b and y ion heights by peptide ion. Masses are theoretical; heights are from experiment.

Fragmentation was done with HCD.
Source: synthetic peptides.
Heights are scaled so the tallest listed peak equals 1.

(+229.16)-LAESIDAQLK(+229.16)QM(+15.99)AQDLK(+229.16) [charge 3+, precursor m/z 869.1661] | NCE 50
343.254; 1.000 <b1> / 376.276; 0.580 <y1> / 414.291; 0.610 <b2> / 489.360; 0.650 <y2> / 543.334; 0.750 <b3> / 604.387; 0.150 <y3> / 630.366; 0.690 <b4> / 732.445; 0.070 <y4> / 743.450; 0.140 <b5> / 764.461; 0.050 <b10²⁺>
803.482; 0.120 <y5> / 858.477; 1.000 <b6> / 929.514; 0.320 <b7> / 1057.573; 0.270 <b8> / 1170.657; 0.060 <b9>

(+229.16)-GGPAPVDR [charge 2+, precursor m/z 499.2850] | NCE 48
175.119; 1.000 <y1> / 287.192; 0.090 <b1> / 290.146; 0.050 <y2> / 344.213; 0.310 <b2> / 441.266; 0.080 <b3> / 486.267; 0.090 <y4> / 512.303; 0.830 <b4> / 609.356; 0.050 <b5> / 654.357; 0.050 <y6> / 711.378; 0.040 <y7>
823.451; 0.110 <b7>

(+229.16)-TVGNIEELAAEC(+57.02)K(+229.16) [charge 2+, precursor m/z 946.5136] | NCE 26
331.218; 0.830 <b1> / 376.276; 0.470 <y1> / 430.286; 0.780 <b2> / 487.308; 0.280 <b3> / 536.306; 1.000 <y2> / 601.351; 0.600 <b4> / 665.349; 0.550 <y3> / 714.435; 0.660 <b5> / 736.386; 0.740 <y4> / 807.423; 0.840 <y5>
843.477; 0.600 <b6> / 920.507; 0.590 <y6> / 972.520; 0.680 <b7> / 1049.550; 0.470 <y7> / 1085.604; 0.550 <b8> / 1156.641; 0.460 <b9> / 1178.592; 0.650 <y8> / 1227.678; 0.280 <b10> / 1291.677; 0.210 <y9> / 1356.721; 0.380 <b11>
1405.719; 0.140 <y10> / 1462.741; 0.490 <y11> / 1516.751; 0.090 <b12> / 1561.809; 0.260 <y12>

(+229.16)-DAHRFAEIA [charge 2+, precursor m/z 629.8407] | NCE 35
203.139; 0.070 <y2> / 345.197; 0.370 <b1> / 355.201; 0.190 <b4²⁺> / 416.234; 0.260 <b2> / 428.735; 0.040 <b5²⁺> / 464.254; 0.080 <b6²⁺> / 528.775; 1.000 <b7²⁺> / 553.293; 0.090 <b3> / 585.317; 0.230 <b8²⁺> / 843.447; 0.080 <y7>
914.484; 0.410 <y8> / 1056.542; 0.060 <b7>